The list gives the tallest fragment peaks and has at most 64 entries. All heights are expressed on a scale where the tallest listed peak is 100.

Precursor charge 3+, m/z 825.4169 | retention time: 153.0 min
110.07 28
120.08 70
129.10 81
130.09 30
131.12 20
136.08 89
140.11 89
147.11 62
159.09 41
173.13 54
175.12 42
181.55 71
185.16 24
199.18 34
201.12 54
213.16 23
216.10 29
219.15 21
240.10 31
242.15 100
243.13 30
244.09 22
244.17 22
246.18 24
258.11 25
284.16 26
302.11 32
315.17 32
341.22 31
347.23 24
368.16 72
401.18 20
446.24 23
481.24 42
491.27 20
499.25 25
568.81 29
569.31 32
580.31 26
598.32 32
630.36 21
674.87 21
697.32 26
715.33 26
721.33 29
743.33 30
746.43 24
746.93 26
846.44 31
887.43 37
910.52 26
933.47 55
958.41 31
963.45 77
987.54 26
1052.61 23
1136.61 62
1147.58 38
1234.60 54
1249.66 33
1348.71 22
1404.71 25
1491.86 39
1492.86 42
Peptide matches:
- EQQIVIQSSGGLSK[Propionyl]DDIENMVK	0.40
Peak annotations:
mz,ion
129.10,y1-H2O
130.09,y1-NH3
147.11,y1
240.10,b2-H2O
246.18,y2
258.11,b2
315.17,int. SGGL
341.22,int. QIV
368.16,b3-H2O
481.24,b4-H2O
491.27,y4
499.25,b4
580.31,b5-H2O
598.32,b5
963.45,y8
1147.58,y9
1234.60,y10
1404.71,y12

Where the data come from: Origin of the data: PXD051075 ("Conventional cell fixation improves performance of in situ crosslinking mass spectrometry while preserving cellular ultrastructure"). The study covers Escherichia coli and Homo sapiens. The study tests whether pre-fixing cells with 4% formaldehyde, optionally followed by Triton X-100 permeabilization, preserves cell structure and improves in situ protein labeling and crosslinking for crosslinking mass spectrometry. These runs are monovalent NHS-ester labeling experiments in A549 lung carcinoma cells, comparing live cells with formaldehyde-fixed and fixed plus permeabilized cells, to measure the percent of the proteome labeled. Sample details: strain: A549; material: cells; treatment: no fixation; dose: 1 mM labeling reagent; time: 30 min labeling; medium: Ham's F-12K with 10% FBS. Peptides were produced with trypsin as the protease. These are HCD spectra acquired on Orbitrap Eclipse.